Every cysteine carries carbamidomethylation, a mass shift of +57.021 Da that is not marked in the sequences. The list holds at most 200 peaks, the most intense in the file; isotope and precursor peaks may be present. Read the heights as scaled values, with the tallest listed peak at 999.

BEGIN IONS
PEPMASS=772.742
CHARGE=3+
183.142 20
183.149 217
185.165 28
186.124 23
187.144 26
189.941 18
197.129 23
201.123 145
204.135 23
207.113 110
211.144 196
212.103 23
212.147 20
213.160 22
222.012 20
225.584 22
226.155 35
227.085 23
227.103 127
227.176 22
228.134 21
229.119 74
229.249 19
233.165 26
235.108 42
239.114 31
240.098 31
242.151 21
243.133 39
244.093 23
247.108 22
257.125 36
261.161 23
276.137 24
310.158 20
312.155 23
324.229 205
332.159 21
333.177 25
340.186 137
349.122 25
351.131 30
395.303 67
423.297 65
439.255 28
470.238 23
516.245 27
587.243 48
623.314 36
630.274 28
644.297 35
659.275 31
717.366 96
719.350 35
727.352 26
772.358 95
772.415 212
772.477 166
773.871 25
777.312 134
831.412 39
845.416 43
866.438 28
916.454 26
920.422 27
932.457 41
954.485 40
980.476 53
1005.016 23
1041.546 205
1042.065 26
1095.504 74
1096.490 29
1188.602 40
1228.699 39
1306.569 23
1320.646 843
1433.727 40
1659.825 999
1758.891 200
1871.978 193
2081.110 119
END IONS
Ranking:
  AYPILVPEIPKDDEIETAFR - 99%
PTMs: none | Calculated mass: 2315.2049 Da | Cleavages seen: 10 of 19 | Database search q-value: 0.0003 | Taxon: Saccharomyces cerevisiae | Order taken from the database: A1-Y2, P7-E8, P10-K11, D13-I15, E16-R20
What each peak is:
y5 623.314
y8 +DEI 980.476
y9 +D 1095.504
y11 +PK 1320.646
y12 +I 1433.727
y12++ 717.366
y14 +PE 1659.825
y15 +V 1758.891
y16 +L 1871.978
y18++ +PI 1041.546
b2 +AY 235.108
b3 +P 332.159
a2 207.113
int PI-CO 183.149
int LV-CO 185.165
int VP 197.129
int PI 211.144
int LV 213.160
int PK 226.155
int PE 227.103
int IL 227.176
int EI 243.133
int PIL 324.229
int PEI 340.186
int PILV 423.297
int LVPE 439.255
int PI 13C 212.147

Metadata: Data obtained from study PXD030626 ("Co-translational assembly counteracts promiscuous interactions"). Sample source (organism): Saccharomyces cerevisiae. Sample conditions: material: affinity pull-down eluate. Digestion was done with trypsin. Note that the instrument was Orbitrap Fusion Lumos. These are deconvoluted peaks, so an ion of higher charge, the precursor included, can appear at its 1+ m/z.